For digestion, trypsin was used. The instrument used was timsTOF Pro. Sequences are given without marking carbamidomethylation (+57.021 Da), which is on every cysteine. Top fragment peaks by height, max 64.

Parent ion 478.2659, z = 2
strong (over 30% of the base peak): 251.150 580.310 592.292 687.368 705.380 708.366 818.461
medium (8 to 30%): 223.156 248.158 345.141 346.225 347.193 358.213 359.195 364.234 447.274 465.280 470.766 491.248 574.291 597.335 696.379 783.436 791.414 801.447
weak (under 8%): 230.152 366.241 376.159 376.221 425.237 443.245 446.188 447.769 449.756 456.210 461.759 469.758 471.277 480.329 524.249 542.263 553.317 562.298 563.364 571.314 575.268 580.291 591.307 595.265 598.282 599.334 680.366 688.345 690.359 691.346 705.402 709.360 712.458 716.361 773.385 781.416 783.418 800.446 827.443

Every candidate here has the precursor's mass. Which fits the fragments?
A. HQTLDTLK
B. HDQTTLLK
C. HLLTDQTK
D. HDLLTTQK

Choice C, HLLTDQTK. How many b and y ions does each candidate match? 1 for A, 1 for B, 11 for C and 3 for D.

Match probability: 99%
Assigned peaks:
a2+ 223.156
y2-H2O+ 230.152
y2+ 248.158
b2+ 251.150
internal-TDQ 345.141
b3-H2O+ 346.225
y3-H2O+ 358.213
y3-NH3+ 359.195
b3+ 364.234
y3+ 376.221
internal-TDQT 446.188
b4-H2O+ 447.274
b4+ 465.280
prec-NH3++ 469.758
y4+ 491.248
b5-H2O+ 562.298
y5-H2O+ 574.291
y5-NH3+ 575.268
b5+ 580.310
y5+ 592.292
y6-H2O+ 687.368
y6-NH3+ 688.345
b6-H2O+ 690.359
b6-NH3+ 691.346
y6+ 705.380
b6+ 708.366
b7-H2O+ 791.414
y7-H2O+ 800.446
y7-NH3+ 801.447
y7+ 818.461